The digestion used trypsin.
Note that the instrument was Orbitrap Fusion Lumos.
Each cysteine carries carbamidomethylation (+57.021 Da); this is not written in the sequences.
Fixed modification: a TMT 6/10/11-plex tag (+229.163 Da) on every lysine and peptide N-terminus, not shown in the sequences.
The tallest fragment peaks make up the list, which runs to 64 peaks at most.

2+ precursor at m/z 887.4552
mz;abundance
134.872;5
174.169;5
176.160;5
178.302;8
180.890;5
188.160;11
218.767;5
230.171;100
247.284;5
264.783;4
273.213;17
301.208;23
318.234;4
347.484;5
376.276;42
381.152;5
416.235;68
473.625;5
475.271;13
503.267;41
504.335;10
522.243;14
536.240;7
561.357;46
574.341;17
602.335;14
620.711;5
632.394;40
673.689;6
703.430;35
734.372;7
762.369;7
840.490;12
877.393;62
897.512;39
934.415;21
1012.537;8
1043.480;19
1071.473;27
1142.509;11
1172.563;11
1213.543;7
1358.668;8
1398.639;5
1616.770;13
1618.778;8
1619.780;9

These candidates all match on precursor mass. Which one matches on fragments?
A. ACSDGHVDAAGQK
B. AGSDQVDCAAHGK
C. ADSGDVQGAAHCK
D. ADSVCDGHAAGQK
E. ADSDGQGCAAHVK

Answer: D (ADSVCDGHAAGQK). Counting the matched b and y ions gives 11 for A, 3 for B, 6 for C, 22 for D and 6 for E.

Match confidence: almost certain, 99%
Peak assignments:
tag ion 230.171
a1+ 273.213
b1+ 301.208
y1+ 376.276
int. DGHA 381.152
b2+ 416.235
a3+ 475.271
b3+ 503.267
y2+ 504.335
b8++ 536.240
y3+ 561.357
a4+ 574.341
b4+ 602.335
y4+ 632.394
y5+ 703.430
a5+ 734.372
b5+ 762.369
y6+ 840.490
b6+ 877.393
y7+ 897.512
b7+ 934.415
y8+ 1012.537
a8+ 1043.480
b8+ 1071.473
b9+ 1142.509
y9+ 1172.563
b10+ 1213.543
y11+ 1358.668
b12+ 1398.639